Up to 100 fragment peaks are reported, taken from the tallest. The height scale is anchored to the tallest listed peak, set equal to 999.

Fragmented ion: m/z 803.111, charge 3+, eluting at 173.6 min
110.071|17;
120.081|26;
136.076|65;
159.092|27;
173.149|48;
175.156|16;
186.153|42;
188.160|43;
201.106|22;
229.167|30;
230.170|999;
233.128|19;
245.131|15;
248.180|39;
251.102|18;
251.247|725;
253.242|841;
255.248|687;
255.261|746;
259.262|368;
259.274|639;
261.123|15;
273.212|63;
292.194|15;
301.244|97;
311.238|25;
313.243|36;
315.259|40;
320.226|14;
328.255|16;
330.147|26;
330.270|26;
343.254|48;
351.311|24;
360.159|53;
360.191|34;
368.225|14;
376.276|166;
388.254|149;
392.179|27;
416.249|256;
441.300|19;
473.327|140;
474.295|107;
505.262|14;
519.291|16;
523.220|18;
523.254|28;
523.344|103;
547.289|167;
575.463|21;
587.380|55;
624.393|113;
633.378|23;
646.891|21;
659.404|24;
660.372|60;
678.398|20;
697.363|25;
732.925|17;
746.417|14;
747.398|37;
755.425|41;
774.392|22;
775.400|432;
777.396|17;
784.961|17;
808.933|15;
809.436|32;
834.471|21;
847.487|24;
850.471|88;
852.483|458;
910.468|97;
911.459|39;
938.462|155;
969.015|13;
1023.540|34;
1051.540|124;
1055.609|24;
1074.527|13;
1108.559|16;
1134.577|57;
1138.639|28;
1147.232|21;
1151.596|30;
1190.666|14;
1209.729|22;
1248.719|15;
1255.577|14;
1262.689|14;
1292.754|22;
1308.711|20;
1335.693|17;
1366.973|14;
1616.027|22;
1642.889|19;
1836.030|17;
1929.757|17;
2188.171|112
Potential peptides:
#1 [TMT6plex]-WMLDYLM[Oxidation]K[TMT6plex]PMTFK[TMT6plex] (99%)
Monoisotopic mass: 2406.3122 Da | Protein's organism: Mytilus galloprovincialis | Neutral mass: 2406.311 Da | Order not shown by the fragments: none
Identified fragments:
120.081: Imm-F
136.076: Imm-Y
159.092: Imm-W
230.170: intact tag
330.147: internal PMT
360.159: internal MLD
376.276: y1
388.254: a1
392.179: internal LDY
416.249: b1
505.262: internal LDYL
519.291: a2
523.220: internal MLDY
523.344: y2
547.289: b2
624.393: y3
660.372: b3
755.425: y4
775.400: b4
834.471: y5-H2O
852.483: y5
910.468: a5
938.462: b5
1051.540: b6
1134.577: b7-CH4SO
1209.729: y6

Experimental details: This sample is of Mytilus galloprovincialis origin. Sample conditions: material: oocytes; multiplexed conditions: seawater control, DMSO 1.5 M, ethylene glycol 1.5 M, each cryoprotectant with flash freezing or monitored slow freezing; fraction: 8. Peptides were generated by digestion with trypsin. Mass spectrometer used: LTQ Orbitrap Elite.